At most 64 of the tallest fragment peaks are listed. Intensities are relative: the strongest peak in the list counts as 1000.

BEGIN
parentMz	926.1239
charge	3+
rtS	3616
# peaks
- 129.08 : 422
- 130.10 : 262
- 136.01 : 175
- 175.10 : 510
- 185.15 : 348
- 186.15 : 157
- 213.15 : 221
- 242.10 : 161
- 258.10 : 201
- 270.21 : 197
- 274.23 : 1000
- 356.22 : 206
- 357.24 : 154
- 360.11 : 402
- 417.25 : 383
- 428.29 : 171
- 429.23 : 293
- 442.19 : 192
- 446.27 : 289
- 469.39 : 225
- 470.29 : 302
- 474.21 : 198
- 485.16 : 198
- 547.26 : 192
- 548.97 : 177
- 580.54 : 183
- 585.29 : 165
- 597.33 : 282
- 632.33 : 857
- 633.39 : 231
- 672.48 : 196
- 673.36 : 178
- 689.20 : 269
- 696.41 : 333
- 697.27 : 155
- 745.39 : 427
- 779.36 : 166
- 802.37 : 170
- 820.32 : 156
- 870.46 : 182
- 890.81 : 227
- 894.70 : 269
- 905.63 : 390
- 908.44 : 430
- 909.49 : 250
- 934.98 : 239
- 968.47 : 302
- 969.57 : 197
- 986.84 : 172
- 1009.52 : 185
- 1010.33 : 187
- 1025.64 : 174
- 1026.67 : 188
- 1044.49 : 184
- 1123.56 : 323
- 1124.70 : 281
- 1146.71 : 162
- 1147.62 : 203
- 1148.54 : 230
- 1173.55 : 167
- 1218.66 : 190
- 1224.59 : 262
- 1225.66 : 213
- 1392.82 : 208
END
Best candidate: KGGLLQVSGQGPM[+15.9949]DPATNTYIGEGDVR (99%)
Error: +0.0 ppm | Intensity explained: 49% | Bond coverage: 16 of 26 | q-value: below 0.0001 | Protein match: Endoribonuclease L-PSP, putative (MSMEG_3782, A0QYT8) | Residues: 25-51 | Species: Mycolicibacterium smegmatis | Neutral mass: 2775.350 Da | Residues the ladder does not order: K1-L4, S8-Q10, P12-D14, P15-A16, G22-E23, G24-D25
Peaks accounted for: 274.23 [y2], 632.33 [y6], 175.10 [y1], 908.44 [y8], 745.39 [y7], 696.41 [b7], 1123.56 [y10], 968.47 [b10], 429.23 [y4-17], 446.27 [y4], 597.33 [b6], 1124.70 [y10 13C], 1224.59 [y11], 909.49 [y8 13C], 934.98 [b19(2+)], 633.39 [y6 13C], 469.39 [b5], 1225.66 [y11 13C], 1392.82 [y13], 356.22 [b4], 969.57 [b10 13C], 1009.52 [y9], 136.01 [immonium Y], 1025.64 [b11], 428.29 [y4-18], 697.27 [b7 13C]

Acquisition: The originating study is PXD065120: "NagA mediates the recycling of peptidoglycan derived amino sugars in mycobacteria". The specimen is from Mycolicibacterium smegmatis. Sample details: material: whole cells; medium: Middlebrook 7H9; time: mid-exponential phase (OD600 0.8); genotype: nagA deletion mutant. The protease here was trypsin. Recorded on Orbitrap Fusion. Fragment masses are of low resolution, good to about 0.5 m/z.